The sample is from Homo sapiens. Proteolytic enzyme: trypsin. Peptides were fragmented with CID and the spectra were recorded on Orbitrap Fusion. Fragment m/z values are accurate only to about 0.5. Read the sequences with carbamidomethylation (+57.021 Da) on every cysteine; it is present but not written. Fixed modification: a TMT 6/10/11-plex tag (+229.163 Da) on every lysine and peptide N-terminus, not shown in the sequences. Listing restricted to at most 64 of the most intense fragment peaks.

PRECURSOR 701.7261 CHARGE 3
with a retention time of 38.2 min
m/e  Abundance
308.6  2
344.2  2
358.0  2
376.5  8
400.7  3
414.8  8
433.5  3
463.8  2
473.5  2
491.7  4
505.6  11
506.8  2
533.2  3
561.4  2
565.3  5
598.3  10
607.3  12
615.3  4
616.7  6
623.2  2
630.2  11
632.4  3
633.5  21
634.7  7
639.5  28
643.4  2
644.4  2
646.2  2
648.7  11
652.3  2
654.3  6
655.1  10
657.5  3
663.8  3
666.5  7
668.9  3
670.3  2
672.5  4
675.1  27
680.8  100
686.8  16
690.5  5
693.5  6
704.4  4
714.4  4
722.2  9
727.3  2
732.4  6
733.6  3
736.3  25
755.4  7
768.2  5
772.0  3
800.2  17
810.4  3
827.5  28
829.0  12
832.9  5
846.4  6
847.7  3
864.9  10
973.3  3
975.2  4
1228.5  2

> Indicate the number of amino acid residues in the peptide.
Peptide length = 15 residues.

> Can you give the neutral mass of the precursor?
2102.156 Da. Working: subtract the proton mass 1.00728 from the m/z, then multiply by 3.

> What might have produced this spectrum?
RVASALPGM[+15.9949]ENVQEK (confident)

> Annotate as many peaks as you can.
mz,ion
376.5,y1
505.6,y2
633.5,y3
643.4,b4
722.2,y11-H2O(2+) or y11-NH3(2+)
732.4,y4
733.6,y4 isotope
736.3,b12(2+)
800.2,b13(2+)
827.5,b6
864.9,b14(2+)

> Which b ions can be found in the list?
b4, b6, b12, b13 and b14.

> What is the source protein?
Ras-related protein Rab-6B (RAB6B, Q9NRW1), residues 169 to 183.

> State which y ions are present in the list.
y1, y2, y3 and y4.